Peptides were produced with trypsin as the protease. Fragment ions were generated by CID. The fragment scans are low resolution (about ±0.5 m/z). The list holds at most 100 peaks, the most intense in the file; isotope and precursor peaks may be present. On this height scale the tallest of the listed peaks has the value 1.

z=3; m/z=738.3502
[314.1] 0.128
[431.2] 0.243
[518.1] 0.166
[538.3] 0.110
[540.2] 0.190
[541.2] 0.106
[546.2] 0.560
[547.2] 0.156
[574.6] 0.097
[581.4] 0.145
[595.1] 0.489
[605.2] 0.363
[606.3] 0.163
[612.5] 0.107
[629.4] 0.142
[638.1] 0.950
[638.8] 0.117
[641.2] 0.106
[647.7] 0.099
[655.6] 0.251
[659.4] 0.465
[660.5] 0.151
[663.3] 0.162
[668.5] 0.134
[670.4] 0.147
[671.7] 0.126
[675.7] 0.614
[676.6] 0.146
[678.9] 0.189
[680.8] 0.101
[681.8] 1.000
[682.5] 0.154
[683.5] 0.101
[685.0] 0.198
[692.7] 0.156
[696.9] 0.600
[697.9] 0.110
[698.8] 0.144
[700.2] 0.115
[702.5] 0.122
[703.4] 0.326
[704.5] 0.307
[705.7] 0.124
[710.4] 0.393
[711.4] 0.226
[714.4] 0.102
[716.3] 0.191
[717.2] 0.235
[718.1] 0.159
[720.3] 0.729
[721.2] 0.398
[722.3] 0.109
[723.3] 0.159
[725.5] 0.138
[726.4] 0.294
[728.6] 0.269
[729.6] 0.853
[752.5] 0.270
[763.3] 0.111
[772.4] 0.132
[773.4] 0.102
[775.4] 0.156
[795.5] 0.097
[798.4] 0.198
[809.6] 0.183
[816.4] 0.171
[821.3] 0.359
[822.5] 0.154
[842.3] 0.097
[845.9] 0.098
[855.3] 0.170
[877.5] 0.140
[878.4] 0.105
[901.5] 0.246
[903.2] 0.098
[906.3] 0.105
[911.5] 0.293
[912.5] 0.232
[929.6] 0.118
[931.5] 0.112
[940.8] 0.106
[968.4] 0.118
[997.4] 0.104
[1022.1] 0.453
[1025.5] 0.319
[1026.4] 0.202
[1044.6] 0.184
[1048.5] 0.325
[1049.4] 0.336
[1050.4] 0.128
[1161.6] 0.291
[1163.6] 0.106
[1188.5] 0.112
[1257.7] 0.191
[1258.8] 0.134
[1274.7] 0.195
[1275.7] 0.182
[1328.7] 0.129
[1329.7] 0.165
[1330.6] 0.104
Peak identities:
518.1 → y4
605.2 → y5
821.3 → y7
968.4 → y8
668.5 → y11 2+
752.5 → y13 2+
1022.1 → y18 2+
710.4 → b7
696.9 → b13 2+
595.1 → y10 2+ or b11 2+
1025.5 → y9 or b10
1188.5 → b11 or y10
606.3 → y5 iso1
711.4 → b7 iso1
Call: AVPDVLDPAFYGFSESDLDR
Est. probability: 99%
PTMs: none
Molecular formula: C100H145N23O34
Theoretical neutral mass: 2212.0324 Da
Mass error: -1.7 ppm
Explained intensity: 19%
Backbone bonds with an ion: 7 of 19
Measured neutral mass: 2212.029 Da